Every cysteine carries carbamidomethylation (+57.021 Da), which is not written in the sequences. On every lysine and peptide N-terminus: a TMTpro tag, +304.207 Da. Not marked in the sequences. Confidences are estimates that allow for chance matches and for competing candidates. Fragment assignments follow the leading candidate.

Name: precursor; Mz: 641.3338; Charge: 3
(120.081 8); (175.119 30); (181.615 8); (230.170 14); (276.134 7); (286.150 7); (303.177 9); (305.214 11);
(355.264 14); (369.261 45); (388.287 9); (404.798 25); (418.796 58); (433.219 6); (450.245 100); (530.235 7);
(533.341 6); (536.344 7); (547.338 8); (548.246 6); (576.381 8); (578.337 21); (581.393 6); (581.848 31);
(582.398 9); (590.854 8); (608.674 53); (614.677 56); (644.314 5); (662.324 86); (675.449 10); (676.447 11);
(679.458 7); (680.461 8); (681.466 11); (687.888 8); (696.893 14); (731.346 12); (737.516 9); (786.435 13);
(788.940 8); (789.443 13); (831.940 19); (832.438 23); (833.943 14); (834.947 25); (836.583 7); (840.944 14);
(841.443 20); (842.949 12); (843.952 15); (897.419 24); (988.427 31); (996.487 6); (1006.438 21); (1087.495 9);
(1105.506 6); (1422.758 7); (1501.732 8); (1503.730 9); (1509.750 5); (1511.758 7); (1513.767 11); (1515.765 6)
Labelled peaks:
| m/z | ion |
|---|---|
| 120.081 | immonium F |
| 175.119 | y1 |
| 276.134 | FQ internal |
| 286.150 | y2-NH3 |
| 303.177 | y2 |
| 305.214 | intact tag |
| 369.261 | b1 2+ |
| 418.796 | b2 2+ |
| 433.219 | y3-NH3 |
| 450.245 | y3 |
| 547.338 | b4 2+ |
| 548.246 | y4-NH3 |
| 581.848 | b5-H3PO4 2+ |
| 608.674 | p-H3PO4 3+ |
| 644.314 | y5-H2O |
| 662.324 | y5 |
| 687.888 | b7-H3PO4 2+ |
| 731.346 | y6-H3PO4 |
| 737.516 | b1 |
| 836.583 | b2 |
| 988.427 | y8-H3PO4 |
| 1087.495 | y9-H3PO4 |
Rank 1: KVPCS(+79.97)PDFQR - high, 99%
Modifications: phosphorylation on S5
Elemental formula: C69[13C]14H135N18[15N]4O25PS
Monoisotopic mass: 1920.9778 Da
Precursor mass error: +0.9 ppm
Matched intensity: 50%

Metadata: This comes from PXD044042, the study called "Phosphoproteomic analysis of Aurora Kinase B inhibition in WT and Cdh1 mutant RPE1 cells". The sample comes from Homo sapiens. Sample details: strain: RPE1; material: cells; tmt mix: wild type and Cdh1 mutant, barasertib and untreated. Proteolysis: trypsin. Acquired on Orbitrap Eclipse with HCD.